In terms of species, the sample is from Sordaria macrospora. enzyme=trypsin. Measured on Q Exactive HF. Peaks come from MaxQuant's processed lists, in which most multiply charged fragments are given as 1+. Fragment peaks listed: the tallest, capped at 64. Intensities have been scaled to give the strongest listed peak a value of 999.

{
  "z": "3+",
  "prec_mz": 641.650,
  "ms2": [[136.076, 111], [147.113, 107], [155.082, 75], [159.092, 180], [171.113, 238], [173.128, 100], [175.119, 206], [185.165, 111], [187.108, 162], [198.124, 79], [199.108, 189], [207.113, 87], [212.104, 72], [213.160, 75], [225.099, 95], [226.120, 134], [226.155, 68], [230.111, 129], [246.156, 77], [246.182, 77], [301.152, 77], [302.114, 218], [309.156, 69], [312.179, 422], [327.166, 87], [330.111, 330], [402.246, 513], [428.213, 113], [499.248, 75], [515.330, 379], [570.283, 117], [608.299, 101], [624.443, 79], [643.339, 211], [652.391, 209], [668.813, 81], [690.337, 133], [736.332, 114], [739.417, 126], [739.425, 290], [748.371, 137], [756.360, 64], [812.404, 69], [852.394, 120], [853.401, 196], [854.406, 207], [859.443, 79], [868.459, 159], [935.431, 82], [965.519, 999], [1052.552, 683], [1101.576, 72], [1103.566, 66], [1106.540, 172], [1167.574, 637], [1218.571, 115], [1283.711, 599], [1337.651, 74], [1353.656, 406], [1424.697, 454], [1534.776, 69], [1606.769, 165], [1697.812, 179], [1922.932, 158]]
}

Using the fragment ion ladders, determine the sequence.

The neutral mass of the precursor (m/z 641.650, 3+) is 1921.928 Da.

The y series goes from the C-terminus, and its starting value is water plus a proton (19.018):
y1 175.119: +156.101 = R
y2 246.156: +71.037 = A
y 402.246: +156.090 = a gap that fits R, or G + V (order open)
y 515.330: +113.084 = L/I
y 652.391: +137.061 = H
y 739.417: +87.026 = S
y 868.459: +129.042 = E
y 965.519: +97.060 = P
y 1052.552: +87.033 = S
y 1167.574: +115.022 = D
y 1353.656: +186.082 = W
y 1424.697: +71.041 = A
MH+ minus the last y ion: 498.24 = an open gap

b series | from N-terminus | start H+ (1.007):
b2 199.108: +198.101 = a gap that fits P + T (order open)
b4 428.213: +229.105 = a gap that fits Q + T (order open)
b5 499.248: +71.035 = A
b6 570.283: +71.035 = A
b7 756.360: +186.077 = W

Sequence with mass gaps: [198.101][229.105]AAWDSPESHL[156.090]AR. I and L are not distinguished.

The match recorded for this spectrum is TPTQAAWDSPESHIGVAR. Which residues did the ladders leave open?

198.101 = TP (calculated 198.100)
229.105 = TQ (calculated 229.106)
156.090 = GV (calculated 156.090)
Its calculated mass is 1921.928 Da, and the precursor gives 1921.928.

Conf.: 0.99
Fragment assignments: 159.092 (Imm-W) | 171.113 (a2) | 175.119 (y1) | 199.108 (b2) | 212.104 (int(TQ-H2O)) | 225.099 (int(SH)) | 230.111 (int(TQ)) | 246.156 (y2) | 301.152 (int(TQA)) | 302.114 (int(WD)) | 309.156 (int(PTQ-H2O)) | 327.166 (int(PTQ)) | 402.246 (y4) | 428.213 (b4) | 499.248 (b5) | 515.330 (y5) | 570.283 (b6) | 652.391 (y6) | 668.813 (y12-NH3++) | 739.417 (y7) | 748.371 (y14++) | 756.360 (b7) | 812.404 (y15++) | 854.406 (y16-NH3++) | 868.459 (y8) | 965.519 (y9) | 1052.552 (y10) | 1167.574 (y11) | 1353.656 (y12) | 1424.697 (y13) | 1606.769 (y15-NH3) | 1922.932 (precursor)